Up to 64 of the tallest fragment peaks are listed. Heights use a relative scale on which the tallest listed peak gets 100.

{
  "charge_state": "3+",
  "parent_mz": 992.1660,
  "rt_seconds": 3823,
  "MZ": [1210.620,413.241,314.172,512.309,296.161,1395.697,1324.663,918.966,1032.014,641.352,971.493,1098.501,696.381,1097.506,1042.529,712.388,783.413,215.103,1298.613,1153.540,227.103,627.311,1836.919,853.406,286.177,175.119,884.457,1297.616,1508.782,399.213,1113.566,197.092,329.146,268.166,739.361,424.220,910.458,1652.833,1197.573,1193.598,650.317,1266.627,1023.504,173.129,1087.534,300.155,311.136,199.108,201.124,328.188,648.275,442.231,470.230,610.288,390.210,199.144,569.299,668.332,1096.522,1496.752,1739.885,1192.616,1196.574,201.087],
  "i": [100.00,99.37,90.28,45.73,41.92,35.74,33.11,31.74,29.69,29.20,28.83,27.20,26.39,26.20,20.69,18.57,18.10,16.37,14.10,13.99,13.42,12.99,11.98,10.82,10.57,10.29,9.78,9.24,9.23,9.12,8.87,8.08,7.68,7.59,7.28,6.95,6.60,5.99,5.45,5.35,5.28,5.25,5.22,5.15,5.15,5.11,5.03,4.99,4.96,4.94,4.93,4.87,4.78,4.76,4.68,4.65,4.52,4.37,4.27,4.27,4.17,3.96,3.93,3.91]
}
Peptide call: [Acetyl]-ATVVVEAAEPEPSGSIANPAASTSPSLSHR, probability 99%
Calculated monoisotopic mass: 2973.4680 Da; Precursor error: +2.8 ppm; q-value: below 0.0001; Protein: Microtubule-associated protein 1B isoform X1 (MAP1B, A0A6J2E0P3); Measured neutral mass: 2973.476 Da
Matched peaks:
173.129,internal TV-CO
175.119,y1+
197.092,b2-H2O+
199.108,internal EP-CO
199.144,internal VV
201.087,internal EA
201.124,internal TV
215.103,b2+
227.103,internal EP
286.177,a3+
296.161,b3-H2O+
300.155,internal VEA
314.172,b3+
328.188,internal VVE
329.146,internal PSGS
399.213,y3+
413.241,b4+
442.231,internal PSGSI
512.309,b5+
641.352,b6+
696.381,y6+
712.388,b7+
884.457,y8+
910.458,y19-NH3++
918.966,y19++
971.493,y9+
1023.504,y21-NH3++
1032.014,y21++
1042.529,y10+
1087.534,y22-H2O++
1113.566,y11+
1192.616,y12-H2O+
1193.598,y12-NH3+
1210.620,y12+
1324.663,y13+
1395.697,y14+
1508.782,y15+
1652.833,y17+
1739.885,y18+
1836.919,y19+

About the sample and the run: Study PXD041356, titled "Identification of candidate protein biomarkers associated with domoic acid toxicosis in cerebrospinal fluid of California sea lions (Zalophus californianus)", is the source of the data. Biological source: Zalophus californianus. Proteomics of cerebrospinal fluid from stranded California sea lions to find candidate biomarkers of domoic acid toxicosis. Animals were grouped as acute toxicosis (n=8), chronic toxicosis (n=19) or no toxicosis (n=13), with 40 post-mortem CSF samples analysed label-free. Digestion of the proteins employed trypsin. What were the spectra measured on? Orbitrap Fusion Lumos.